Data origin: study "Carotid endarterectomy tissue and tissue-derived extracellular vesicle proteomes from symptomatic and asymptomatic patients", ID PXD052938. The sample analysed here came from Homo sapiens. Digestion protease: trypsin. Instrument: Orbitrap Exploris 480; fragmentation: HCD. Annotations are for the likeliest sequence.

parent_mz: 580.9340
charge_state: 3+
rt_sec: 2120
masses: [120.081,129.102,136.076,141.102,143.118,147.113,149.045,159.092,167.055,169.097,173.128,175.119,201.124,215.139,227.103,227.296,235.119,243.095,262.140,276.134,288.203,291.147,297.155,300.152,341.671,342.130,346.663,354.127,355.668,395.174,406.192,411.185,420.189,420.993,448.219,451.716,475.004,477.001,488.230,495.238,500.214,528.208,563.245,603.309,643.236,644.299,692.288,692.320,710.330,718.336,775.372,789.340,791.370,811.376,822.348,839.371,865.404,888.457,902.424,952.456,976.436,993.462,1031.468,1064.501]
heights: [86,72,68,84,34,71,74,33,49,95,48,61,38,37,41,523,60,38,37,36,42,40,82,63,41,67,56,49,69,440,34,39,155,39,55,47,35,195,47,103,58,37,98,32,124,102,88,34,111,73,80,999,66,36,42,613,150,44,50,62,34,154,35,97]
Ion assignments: {"147.113": "y1", "262.140": "y2", "448.219": "y3", "563.245": "y4", "692.288": "y5", "789.340": "y6", "395.174": "y6(2+)", "902.424": "y7", "451.716": "y7(2+)", "1031.468": "y8", "235.119": "b2", "495.238": "b4", "710.330": "b6", "355.668": "b6(2+)", "839.371": "b7", "420.189": "b7(2+)", "952.456": "b8", "129.102": "y1-18", "692.320": "b6-18", "346.663": "b6-18(2+)", "775.372": "b7-64", "822.348": "b7-17", "411.185": "b7-18(2+)", "888.457": "b8-64", "811.376": "a7", "227.103": "PE internal", "342.130": "PED internal", "528.208": "PEDW internal", "643.236": "PEDWD internal", "159.092": "W immonium"}
Sequence: PHLM(+15.99)SQELPEDWDK
Probability correct: 98%
Bond coverage: 10 of 13
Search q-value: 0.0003
Protein's organism: Homo sapiens
Neutral mass: 1739.780 Da
Residues the ladder does not order: P1-H2, L3-M4, S5-Q6